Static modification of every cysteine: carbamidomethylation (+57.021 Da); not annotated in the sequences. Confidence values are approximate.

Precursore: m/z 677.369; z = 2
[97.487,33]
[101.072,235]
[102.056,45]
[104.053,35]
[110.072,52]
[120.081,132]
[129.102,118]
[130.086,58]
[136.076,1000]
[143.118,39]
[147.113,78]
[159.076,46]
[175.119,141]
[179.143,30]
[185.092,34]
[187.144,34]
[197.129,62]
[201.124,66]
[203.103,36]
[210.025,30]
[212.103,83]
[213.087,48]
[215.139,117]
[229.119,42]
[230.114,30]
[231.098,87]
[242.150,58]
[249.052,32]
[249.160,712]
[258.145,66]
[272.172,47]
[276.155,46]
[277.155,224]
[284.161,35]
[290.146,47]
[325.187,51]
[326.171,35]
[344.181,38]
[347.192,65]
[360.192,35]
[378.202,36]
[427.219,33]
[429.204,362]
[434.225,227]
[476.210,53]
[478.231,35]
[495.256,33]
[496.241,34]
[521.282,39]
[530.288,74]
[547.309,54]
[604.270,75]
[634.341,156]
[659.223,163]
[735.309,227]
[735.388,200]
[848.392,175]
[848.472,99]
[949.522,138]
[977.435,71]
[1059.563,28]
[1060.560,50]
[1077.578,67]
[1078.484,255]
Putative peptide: YLQTLTSISAEK (0.99)
Elemental formula: C60H100N14O21
Matched intensity: 60%
Cleavages seen: 10 of 11
Neutral mass: 1352.723 Da
Annotation: 136.076: Imm-Y | 249.160: a2 | 101.072: Imm-Q | 434.225: y4 | 277.155: b2 | 735.388: y7 | 634.341: y6 | 949.522: y9 | 129.102: y1-18 | 215.139: int. TL | 848.472: y8 | 212.103: int. QT-18 | 147.113: y1 | 1077.578: y10 | 258.145: y2-18 | 201.124: int. SI | 347.192: y3 | 197.129: int. TL-18 | 130.086: y1-17 | 242.150: int. LQ | 547.309: y5 | 1060.560: b10-18 | 276.155: y2 | 159.076: int. SA | 102.056: Imm-E | 187.144: int. TL-28 | 230.114: int. QT | 1059.563: y10-18

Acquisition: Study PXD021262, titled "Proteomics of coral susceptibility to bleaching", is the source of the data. The study asks how coral proteomes relate to susceptibility to thermal bleaching. Colonies of Montipora capitata were split in half; one half was heated to 30°C to induce bleaching while the other stayed at ambient 25°C, and samples were taken before bleaching and at time points through recovery. Conditions of this sample: organism: Montipora capitata; material: coral tissue and skeletal matrix. Proteins were proteolysed with trypsin. Measured on Q Exactive (HCD).